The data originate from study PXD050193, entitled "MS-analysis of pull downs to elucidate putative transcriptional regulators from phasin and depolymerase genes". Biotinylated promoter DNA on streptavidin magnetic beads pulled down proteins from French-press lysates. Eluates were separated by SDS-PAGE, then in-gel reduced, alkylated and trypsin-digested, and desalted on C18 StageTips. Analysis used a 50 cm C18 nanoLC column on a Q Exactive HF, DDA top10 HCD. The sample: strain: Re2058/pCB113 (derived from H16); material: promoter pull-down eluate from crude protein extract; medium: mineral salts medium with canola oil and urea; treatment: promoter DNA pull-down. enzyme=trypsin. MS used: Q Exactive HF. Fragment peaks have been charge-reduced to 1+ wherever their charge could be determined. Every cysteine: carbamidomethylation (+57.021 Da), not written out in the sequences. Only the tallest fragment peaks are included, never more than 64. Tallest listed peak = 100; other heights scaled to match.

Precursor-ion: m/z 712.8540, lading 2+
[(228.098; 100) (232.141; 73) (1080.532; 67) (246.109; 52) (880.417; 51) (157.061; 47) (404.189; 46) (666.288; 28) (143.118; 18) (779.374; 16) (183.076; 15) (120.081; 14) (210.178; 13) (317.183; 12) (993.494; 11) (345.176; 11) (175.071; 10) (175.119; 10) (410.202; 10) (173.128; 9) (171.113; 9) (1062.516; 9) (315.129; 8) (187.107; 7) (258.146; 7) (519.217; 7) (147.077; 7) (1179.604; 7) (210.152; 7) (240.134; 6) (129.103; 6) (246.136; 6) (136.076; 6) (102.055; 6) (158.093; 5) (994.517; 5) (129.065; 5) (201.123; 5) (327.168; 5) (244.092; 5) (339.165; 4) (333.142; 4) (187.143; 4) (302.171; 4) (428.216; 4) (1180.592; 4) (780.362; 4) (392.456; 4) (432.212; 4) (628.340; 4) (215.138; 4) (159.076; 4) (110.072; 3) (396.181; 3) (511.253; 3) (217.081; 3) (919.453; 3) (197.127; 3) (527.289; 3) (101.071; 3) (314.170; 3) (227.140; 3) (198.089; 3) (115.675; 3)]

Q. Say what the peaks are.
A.
m/z 175.12: y(1) +R
m/z 232.14: y(2) +G
m/z 404.19: y(4) +GD
m/z 519.22: y(5) +D
m/z 666.29: y(6) +F
m/z 779.37: y(7) +L
m/z 880.42: y(8) +T
m/z 993.49: y(9) +L
m/z 1080.53: y(10) +S
m/z 1179.60: y(11) +V
m/z 175.07: b(2) +SS
m/z 246.11: b(3) +A
m/z 345.18: b(4) +V
m/z 432.21: b(5) +S
m/z 158.09: y(1)-17
m/z 1062.52: y(10)-18
m/z 157.06: b(2)-18
m/z 228.10: b(3)-18
m/z 327.17: b(4)-18
m/z 147.08: a(2)
m/z 317.18: a(4)
m/z 143.12: int(AV-28)
m/z 159.08: int(SA)
m/z 171.11: int(AV)
m/z 173.13: int(SL-28)
m/z 187.11: int(VS)
m/z 187.14: int(LT-28)
m/z 197.13: int(LT-18)
m/z 201.12: int(SL)
m/z 215.14: int(LT)
m/z 240.13: int(SAV-18)
m/z 258.15: int(SAV)
m/z 302.17: int(SLT)
m/z 120.08: imm F

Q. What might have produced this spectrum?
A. SSAVSLTLFDGDGR (secure)